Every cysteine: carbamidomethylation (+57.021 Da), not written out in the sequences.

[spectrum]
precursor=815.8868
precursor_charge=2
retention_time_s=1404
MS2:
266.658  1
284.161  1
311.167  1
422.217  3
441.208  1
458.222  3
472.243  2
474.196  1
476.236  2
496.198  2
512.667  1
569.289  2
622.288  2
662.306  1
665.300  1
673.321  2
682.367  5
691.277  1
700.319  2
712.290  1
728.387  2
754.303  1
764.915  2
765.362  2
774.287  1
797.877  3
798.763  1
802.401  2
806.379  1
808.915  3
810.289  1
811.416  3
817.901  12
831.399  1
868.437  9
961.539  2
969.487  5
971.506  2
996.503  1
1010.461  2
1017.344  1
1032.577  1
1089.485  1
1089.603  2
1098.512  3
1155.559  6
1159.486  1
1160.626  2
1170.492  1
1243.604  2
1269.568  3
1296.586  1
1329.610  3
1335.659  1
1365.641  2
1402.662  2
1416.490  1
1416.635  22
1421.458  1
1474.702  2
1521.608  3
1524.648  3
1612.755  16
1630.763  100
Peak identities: y4 (422.217), y5 (569.289), y6 (682.367), y7 (811.416), y8 (868.437), y9 (969.487), y10 (1098.512), y11 (1155.559), y13 (1329.610), y13(2+) (665.300), y14 (1416.635), y15(2+) (765.362), b5 (476.236), b7 (662.306), b13 (1296.586), y14-NH3(2+) (700.319), b3-H2O (284.161), b5-H2O (458.222), b14-H2O (1365.641), parent (1630.763)
Proposed sequence: TLSSSGETGELFSSTK (confidence 99%)
Elemental formula: C68H111N17O29 | Intensity explained: 64% | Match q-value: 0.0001 | Neutral mass: 1629.759 Da | Order not shown by the fragments: S14-K16

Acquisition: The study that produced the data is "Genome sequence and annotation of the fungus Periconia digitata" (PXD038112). The sample under study is from Periconia digitata. Conditions of this sample: strain: Y3 (CNCM I-4278); material: mycelium. Digest: trypsin. For these measurements the instrument was timsTOF Pro.